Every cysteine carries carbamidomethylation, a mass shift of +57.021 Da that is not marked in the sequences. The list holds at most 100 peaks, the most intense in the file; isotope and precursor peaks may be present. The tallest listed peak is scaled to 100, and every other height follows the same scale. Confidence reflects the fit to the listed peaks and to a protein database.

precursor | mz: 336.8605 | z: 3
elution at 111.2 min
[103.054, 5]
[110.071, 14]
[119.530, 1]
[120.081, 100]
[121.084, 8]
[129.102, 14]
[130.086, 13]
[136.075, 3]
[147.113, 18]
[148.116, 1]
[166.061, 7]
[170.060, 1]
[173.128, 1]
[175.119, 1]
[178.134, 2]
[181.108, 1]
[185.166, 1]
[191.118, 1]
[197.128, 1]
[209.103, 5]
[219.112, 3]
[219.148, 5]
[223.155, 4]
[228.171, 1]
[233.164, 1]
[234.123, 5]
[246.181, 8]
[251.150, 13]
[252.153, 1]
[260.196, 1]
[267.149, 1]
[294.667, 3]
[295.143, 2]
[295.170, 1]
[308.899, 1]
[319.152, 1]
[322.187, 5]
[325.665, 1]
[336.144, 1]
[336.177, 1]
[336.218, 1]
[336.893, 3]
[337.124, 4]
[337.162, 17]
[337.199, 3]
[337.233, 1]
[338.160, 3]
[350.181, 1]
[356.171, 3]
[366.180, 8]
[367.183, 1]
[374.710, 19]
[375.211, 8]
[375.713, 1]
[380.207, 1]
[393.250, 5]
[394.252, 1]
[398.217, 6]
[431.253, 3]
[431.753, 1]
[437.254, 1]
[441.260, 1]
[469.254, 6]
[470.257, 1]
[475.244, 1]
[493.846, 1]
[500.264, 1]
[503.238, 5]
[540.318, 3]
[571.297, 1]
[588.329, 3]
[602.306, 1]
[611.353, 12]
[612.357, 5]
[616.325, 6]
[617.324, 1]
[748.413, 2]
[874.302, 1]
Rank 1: FLHAFFVK
P(correct): 99%
Not ruled out: none close
Chemical formula: C53H73N11O9 | Theoretical neutral mass: 1007.5593 Da | Mass error: +0.4 ppm | Share of listed intensity explained: 80% | Cleavages seen: 7 of 7 | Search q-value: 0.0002 | Measured neutral mass: 1007.560 Da
Marked peaks: [(110.071, "imm. H"), (120.081, "imm. F"), (121.084, "imm. F isotope"), (129.102, "y1-H2O"), (130.086, "y1-NH3"), (147.113, "y1"), (148.116, "y1 isotope"), (181.108, "int HA-CO"), (191.118, "int AF-CO"), (197.128, "y3++"), (209.103, "int HA"), (219.112, "int AF"), (223.155, "int LH-CO"), (228.171, "y2-H2O"), (233.164, "a2"), (246.181, "y2"), (251.150, "int LH"), (252.153, "int LH isotope"), (267.149, "int FF-CO"), (295.143, "int FF"), (322.187, "int LHA"), (356.171, "int HAF"), (366.180, "int AFF"), (367.183, "int AFF isotope"), (374.710, "y6++"), (375.211, "y6++ isotope"), (375.713, "y6++ 2nd isotope"), (380.207, "b3-H2O"), (393.250, "y3"), (394.252, "y3 isotope"), (398.217, "b3"), (431.253, "y7++"), (431.753, "y7++ isotope"), (441.260, "a4"), (469.254, "b4"), (470.257, "b4 isotope"), (503.238, "int HAFF"), (540.318, "y4"), (588.329, "a5"), (611.353, "y5"), (612.357, "y5 isotope"), (616.325, "b5"), (617.324, "b5 isotope"), (748.413, "y6")]

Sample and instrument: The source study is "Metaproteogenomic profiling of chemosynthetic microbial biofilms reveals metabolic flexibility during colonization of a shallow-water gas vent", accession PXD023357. Sample details: organism: microbial mat metagenome (Epsilon- and Gammaproteobacteria); material: filamentous microbial biofilm; setting: shallow-water marine gas vent, about 3 m depth; extract: total protein, Laemmli buffer and urea, in-gel trypsin digest; method: label-free nanoLC-MS/MS, C18, Q Exactive HF, data-dependent acquisition. Digestion enzyme: trypsin.